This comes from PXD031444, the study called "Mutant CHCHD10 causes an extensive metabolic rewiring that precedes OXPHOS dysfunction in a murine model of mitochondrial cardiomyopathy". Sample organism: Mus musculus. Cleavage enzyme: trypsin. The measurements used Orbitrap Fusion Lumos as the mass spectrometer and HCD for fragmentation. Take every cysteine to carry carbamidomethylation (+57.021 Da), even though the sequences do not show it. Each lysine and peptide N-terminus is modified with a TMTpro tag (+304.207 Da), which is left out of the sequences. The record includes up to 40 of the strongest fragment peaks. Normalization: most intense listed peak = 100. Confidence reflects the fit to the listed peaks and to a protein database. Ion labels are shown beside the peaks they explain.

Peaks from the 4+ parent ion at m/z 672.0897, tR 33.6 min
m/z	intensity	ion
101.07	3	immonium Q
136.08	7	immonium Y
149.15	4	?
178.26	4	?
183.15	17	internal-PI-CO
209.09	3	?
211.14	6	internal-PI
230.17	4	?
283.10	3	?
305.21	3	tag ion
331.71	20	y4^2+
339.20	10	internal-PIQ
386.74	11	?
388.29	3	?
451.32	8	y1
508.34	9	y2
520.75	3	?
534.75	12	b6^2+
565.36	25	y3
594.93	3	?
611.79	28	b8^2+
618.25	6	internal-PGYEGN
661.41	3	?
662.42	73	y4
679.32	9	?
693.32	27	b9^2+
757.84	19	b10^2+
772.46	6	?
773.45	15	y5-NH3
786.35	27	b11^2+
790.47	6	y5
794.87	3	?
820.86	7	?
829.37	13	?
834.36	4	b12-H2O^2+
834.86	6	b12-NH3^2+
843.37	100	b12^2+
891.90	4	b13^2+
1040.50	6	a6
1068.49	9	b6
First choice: RCESCAPGYEGNPIQPGGK, probability 99%
Molecular formula: C101[13C]14H183N29[15N]4O36S2
Calculated monoisotopic mass: 2684.3296 Da
Explained intensity: 85%
Organism: Mus musculus